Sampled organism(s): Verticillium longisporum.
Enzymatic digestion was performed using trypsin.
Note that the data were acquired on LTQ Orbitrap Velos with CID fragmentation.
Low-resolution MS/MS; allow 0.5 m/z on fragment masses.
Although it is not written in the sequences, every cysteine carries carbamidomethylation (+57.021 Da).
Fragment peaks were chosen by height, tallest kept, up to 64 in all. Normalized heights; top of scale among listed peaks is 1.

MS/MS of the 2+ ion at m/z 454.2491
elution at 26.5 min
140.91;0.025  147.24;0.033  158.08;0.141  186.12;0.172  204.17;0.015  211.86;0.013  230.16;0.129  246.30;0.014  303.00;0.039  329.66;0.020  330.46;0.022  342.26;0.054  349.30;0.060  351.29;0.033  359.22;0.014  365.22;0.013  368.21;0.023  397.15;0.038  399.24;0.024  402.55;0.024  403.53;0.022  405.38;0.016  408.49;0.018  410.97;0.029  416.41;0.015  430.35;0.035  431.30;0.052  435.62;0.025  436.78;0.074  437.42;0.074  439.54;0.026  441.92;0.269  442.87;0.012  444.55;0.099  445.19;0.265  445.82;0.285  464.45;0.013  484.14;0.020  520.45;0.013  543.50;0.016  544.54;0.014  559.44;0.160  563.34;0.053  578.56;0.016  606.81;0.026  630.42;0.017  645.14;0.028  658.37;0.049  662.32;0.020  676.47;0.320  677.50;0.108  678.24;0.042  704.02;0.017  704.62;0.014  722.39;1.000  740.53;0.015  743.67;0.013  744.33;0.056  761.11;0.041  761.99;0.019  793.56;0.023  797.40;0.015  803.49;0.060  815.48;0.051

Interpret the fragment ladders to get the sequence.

For precursor m/z 454.2491 and charge 2+: neutral mass 906.484 Da.

The y ladder begins at 19.018 (water plus a proton) and is read from the C-terminus:
y1 147.24: +128.22 = K/Q
y? 430.35: +283.11 = a gap, perhaps P + W
y? 559.44: +129.09 = E
y? 722.39: +162.95 = Y
y? 793.56: +71.17 = A
Difference between MH+ and the last y ion: 113.93 = N

Here is the b series, read from the N-terminus and starting from a proton (1.007):
b2 186.12: +185.11 = a gap, perhaps A + N, or G + K/Q
b3 349.30: +163.18 = Y
b? 662.32: +313.02 = residues not identified by this step
MH+ less water exceeds the last b ion by 227.16, corresponding to a gap, perhaps A + R, or K/Q + V, or L/I + N

Given the precursor mass, the b ion at 662.32 and the y ion at 430.35 break bonds that are 184.17 apart: a gap, perhaps A + L/I, or P + S
Given the precursor mass, the b ion at 662.32 and the y ion at 147.24 break bonds that are 98.94 apart: V

Sequence with mass gaps: NAYE(184.17 Da)V(K/Q).

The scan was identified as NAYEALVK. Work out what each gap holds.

The gap of 184.17 is AL, calculated 184.121.
Peptide mass: 906.481 Da (calculated).

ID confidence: secure
Fragment annotation: 722.39 [y6] | 445.19 [p-H2O++] | 186.12 [b2] | 559.44 [y5] | 158.08 [a2] | 349.30 [b3] | 744.33 [b7-NH3] | 342.26 [y3-NH3] | 430.35 [y4] | 147.24 [y1] | 793.56 [y7] | 662.32 [b6]